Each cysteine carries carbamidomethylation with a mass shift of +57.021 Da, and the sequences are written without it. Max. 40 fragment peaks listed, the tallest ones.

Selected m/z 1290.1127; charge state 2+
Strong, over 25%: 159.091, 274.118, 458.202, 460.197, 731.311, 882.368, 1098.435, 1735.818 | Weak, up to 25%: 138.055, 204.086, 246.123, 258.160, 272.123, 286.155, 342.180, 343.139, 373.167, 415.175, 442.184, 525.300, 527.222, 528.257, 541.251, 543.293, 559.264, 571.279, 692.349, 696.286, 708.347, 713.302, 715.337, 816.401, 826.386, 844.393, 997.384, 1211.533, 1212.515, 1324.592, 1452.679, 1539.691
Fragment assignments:
mz,ion
159.09,immonium W
246.12,a(2)
258.16,internal-WV-CO
272.12,internal-VGD
274.12,b(2)
286.16,internal-WV
373.17,internal-WW
442.18,b(3)-H2O
458.20,internal-WVGD
460.20,b(3)
525.30,internal-PVSGAL
541.25,b(4)-H2O
559.26,b(4)
696.29,y(6)
713.30,b(6)-H2O
731.31,b(6)
816.40,a(7)
826.39,b(7)-H2O
844.39,b(7)
882.37,y(7)
997.38,y(8)
1098.44,y(9)
1211.53,y(10)
1324.59,y(11)
1452.68,y(13)
1539.69,y(14)
1735.82,y(16)
Potential peptides:
1. SWWVGDIPVSGALLTDWSDDTMK 0.99
Modified residues: none | Precursor mass error: +2.3 ppm | Matched intensity: 85% | Bond coverage: 13 of 22 | Protein match: Izumo sperm-egg fusion protein 4 (IZUMO4, Q1ZYL8) | Location: 40-62 | Measured neutral mass: 2578.211 Da

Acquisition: Source species: Homo sapiens. The sample: material: ejaculated spermatozoa. enzyme=trypsin. Fragmented by HCD.